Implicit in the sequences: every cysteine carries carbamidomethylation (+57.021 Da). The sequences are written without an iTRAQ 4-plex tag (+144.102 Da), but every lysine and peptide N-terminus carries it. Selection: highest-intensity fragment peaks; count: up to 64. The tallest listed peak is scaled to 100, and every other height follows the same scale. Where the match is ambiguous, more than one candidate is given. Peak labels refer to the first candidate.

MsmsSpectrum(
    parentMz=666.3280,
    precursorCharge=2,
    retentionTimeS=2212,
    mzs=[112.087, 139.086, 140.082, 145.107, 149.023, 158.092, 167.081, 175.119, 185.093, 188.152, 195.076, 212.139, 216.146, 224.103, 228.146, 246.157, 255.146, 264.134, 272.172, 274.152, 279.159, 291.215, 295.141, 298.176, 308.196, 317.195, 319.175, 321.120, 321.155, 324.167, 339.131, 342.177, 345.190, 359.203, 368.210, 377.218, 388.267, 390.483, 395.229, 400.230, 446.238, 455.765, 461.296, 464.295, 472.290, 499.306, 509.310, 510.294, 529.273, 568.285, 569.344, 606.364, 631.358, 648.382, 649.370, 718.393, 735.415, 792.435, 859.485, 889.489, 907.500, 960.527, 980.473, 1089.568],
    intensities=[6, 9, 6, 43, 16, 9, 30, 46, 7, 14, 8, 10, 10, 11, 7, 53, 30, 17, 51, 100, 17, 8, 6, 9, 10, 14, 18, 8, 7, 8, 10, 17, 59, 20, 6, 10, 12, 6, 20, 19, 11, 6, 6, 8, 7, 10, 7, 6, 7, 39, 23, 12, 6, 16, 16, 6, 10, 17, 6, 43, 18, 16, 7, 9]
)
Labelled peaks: 175.119 -> y1, 272.172 -> y2, 359.203 -> y3, 472.290 -> y4, 569.344 -> y5, 274.152 -> b1, 345.190 -> b2, 158.092 -> y1-NH3, 255.146 -> y2-NH3, 342.177 -> y3-NH3, 648.382 -> y6-H2O, 649.370 -> y6-NH3, 735.415 -> y7-H3PO4, 368.210 -> y7-H3PO4^2, 792.435 -> y8-H3PO4, 889.489 -> y9-H3PO4, 960.527 -> y10-H3PO4, 568.285 -> b5-H3PO4, 246.157 -> a1, 317.195 -> a2, 167.081 -> internal SP-H2O, 185.093 -> internal SP, 298.176 -> internal PLS, 308.196 -> internal PPL, 395.229 -> internal PPLS, 112.087 -> immonium R-NH3, 145.107 -> cleaved tag
Potential peptides: {"EAPGS[Phospho]PPLSPR": "almost certain, 99%"}
Modifications: phosphorylation on S5; Chemical formula: C52[13C]3H91N15[15N]O20P; Intensity explained: 66%; Cleavages seen: 7 of 10; From protein: B-cell CLL/lymphoma 9-like protein (BCL9L, Q86UU0); Location: 17-27; Precursor neutral mass: 1330.641 Da; Stretches of unproven order: P3-P6

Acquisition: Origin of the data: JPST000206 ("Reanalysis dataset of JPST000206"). Derived from Homo sapiens. Conditions of this sample: strain: HCT116; material: cells; extract: IMAC phosphopeptide enrichment; itraq mix: metastatic clone (116, 117) and non-metastatic parent clone (114, 115). Protein digestion was performed with trypsin. MS used: LTQ Orbitrap Velos.